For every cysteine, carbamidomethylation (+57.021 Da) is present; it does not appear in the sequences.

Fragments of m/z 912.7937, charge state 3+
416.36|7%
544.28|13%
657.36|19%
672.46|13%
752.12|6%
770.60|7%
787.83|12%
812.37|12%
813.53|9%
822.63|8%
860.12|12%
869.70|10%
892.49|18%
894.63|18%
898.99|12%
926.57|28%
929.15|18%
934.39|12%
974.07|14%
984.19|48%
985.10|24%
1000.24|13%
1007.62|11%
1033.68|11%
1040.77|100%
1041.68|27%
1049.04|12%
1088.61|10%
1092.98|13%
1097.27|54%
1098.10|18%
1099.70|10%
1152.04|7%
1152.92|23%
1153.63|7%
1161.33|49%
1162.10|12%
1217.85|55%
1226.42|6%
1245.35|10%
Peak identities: 416.36 is b3, 544.28 is b4, 657.36 is b5, 672.46 is y6, 770.60 is b6, 812.37 is y21+++, 926.57 is y16++, 934.39 is y8, 984.19 is y17++, 1040.77 is y18++, 1097.27 is y19++, 1152.04 is y20-H2O++, 1161.33 is y20++, 1217.85 is y21++, 1245.35 is b21++
Candidates, best first:
- [Acetyl]-LFIQIIDPADEDKFDFDPLDVTK - 75%

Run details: The sample is from Arabidopsis thaliana. The peptides result from digestion with trypsin. Spectrometer: LTQ Orbitrap Velos. Fragment m/z values are accurate only to about 0.5.